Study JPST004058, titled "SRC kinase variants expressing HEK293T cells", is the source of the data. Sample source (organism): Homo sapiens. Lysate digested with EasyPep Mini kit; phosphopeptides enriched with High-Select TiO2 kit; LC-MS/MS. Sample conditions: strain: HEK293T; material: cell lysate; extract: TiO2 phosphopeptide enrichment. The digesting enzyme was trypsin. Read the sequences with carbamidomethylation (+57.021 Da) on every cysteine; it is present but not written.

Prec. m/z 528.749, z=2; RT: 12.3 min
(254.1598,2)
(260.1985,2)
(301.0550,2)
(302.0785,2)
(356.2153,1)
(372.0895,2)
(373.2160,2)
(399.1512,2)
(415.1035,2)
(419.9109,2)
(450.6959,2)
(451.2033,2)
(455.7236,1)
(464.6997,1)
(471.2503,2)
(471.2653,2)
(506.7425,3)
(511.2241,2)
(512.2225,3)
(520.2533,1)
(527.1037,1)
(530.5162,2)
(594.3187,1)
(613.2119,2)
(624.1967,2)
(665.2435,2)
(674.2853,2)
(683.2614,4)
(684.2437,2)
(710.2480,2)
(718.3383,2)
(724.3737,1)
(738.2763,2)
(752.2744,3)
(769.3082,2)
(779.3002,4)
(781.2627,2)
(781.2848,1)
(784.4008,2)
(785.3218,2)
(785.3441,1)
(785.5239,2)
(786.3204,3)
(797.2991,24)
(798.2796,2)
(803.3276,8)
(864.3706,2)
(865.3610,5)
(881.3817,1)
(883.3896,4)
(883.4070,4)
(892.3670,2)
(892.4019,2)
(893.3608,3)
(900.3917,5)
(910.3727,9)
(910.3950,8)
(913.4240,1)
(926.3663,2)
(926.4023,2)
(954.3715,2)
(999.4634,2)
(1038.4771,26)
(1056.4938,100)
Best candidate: RPEGY(+79.97)NLK, 0.99
Order not fixed by the main ion series: G4-Y5
Interpreted peaks:
254.16  b2
260.20  y2
399.15  b6 2+
415.10  GY(+79.97)N internal
450.70  y7 2+
665.24  b5-H2O
674.29  y5
683.26  b5
779.30  b6-H2O
785.32  y6-H2O
786.32  y6-NH3
797.30  b6
803.33  y6
892.37  b7-H2O
893.36  b7-NH3
900.39  y7
910.37  b7